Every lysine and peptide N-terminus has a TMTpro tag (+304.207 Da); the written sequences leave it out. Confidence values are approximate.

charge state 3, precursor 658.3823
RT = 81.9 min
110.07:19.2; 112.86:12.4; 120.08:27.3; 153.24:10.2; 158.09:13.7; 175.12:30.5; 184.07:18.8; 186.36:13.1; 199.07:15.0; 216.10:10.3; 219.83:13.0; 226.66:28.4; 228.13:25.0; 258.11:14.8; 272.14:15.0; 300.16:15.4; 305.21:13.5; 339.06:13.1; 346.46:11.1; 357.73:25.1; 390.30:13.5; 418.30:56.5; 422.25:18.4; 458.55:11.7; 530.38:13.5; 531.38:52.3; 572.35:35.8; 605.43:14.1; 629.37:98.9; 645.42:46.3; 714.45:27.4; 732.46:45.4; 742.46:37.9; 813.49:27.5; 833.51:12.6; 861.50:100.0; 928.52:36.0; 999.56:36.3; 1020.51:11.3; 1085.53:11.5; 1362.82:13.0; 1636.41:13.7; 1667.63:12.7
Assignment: LLNSELADALGGLLNR - 0.99
Modified residues: only the fixed ones | Share of listed intensity explained: 69% | Backbone bonds with an ion: 12 of 15 | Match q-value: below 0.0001 | Source protein: Methionine--tRNA ligase, mitochondrial (MARS2, Q96GW9) | Protein positions: 394-409 | Organism: Homo sapiens
Identified fragments: 158.09 (y1-NH3); 175.12 (y1); 228.13 (internal LN); 258.11 (internal ADA); 272.14 (y2-NH3); 300.16 (internal LAD); 305.21 (intact tag); 390.30 (a1); 418.30 (b1); 531.38 (b2); 572.35 (y5); 629.37 (y6); 645.42 (b3); 714.45 (b4-H2O); 732.46 (b4); 742.46 (y7); 813.49 (y8); 833.51 (a5); 861.50 (b5); 928.52 (y9); 999.56 (y10)

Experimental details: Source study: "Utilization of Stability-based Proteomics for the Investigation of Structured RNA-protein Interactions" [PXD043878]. Species of origin: Homo sapiens. Digestion enzyme: trypsin. MS/MS on Orbitrap Exploris 480, fragmentation by HCD.